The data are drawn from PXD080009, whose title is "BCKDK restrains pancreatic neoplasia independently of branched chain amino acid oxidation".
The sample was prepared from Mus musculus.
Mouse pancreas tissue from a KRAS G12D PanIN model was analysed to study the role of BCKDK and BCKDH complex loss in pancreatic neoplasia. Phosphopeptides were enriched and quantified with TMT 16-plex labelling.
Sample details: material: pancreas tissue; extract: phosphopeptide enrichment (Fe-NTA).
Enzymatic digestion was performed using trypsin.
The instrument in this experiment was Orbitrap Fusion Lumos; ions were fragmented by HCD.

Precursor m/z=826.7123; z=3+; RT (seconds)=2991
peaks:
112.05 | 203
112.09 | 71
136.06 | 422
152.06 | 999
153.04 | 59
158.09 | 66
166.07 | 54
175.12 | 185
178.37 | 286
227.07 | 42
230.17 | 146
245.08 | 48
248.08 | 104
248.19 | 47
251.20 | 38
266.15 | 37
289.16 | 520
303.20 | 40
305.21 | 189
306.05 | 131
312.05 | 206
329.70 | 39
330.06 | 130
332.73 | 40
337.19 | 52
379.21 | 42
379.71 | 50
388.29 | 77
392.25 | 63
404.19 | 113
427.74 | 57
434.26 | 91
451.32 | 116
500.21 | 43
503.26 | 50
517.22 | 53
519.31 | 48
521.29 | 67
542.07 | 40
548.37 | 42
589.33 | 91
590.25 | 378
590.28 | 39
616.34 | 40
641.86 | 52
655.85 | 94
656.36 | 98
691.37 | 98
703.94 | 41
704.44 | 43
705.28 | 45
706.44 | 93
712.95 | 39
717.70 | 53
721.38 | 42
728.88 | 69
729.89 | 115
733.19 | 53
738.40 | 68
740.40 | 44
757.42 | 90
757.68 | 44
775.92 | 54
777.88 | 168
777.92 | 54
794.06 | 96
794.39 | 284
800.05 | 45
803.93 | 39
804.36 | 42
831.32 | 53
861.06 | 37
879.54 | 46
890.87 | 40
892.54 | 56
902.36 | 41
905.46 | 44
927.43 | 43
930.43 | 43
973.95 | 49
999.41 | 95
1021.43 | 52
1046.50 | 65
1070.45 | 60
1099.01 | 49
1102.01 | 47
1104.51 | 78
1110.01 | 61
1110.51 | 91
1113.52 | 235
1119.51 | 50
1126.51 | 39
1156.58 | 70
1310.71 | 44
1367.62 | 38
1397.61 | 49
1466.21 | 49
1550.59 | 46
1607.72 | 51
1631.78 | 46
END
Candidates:
1. [+304.2071]-ESPRPPAAAEAPAGS[+79.9663]DGEDGGR | 0.99
Molecular formula: C92[13C]7H158N29[15N]2O41P; Precursor error: +0.2 ppm; Intensity explained: 31%; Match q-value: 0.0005; Taxon: Mus musculus
Annotated peaks: 175.12: y1, 289.16: y3, 404.19: y4, 590.25: y6, 705.28: y7, 434.26: b1, 521.29: b2, 1310.71: b10, 655.85: b10^2, 691.37: b11^2, 803.93: b14^2, 158.09: y1-NH3, 831.32: y9-H3PO4, 902.36: y10-H3PO4, 999.41: y11-H3PO4, 500.21: y11-H3PO4^2, 1070.45: y12-H3PO4, 930.43: y20-H3PO4^2, 973.95: y21-H3PO4^2, 757.42: b4-NH3, 379.21: b4-NH3^2, 427.74: b5-NH3^2, 1046.50: b19-H3PO4^2, 794.06: parent-H3PO4^3, 266.15: PPA internal, 337.19: PPAA internal, 112.09: Imm-R-NH3, 305.21: tag ion, 656.36: b10^2 isotope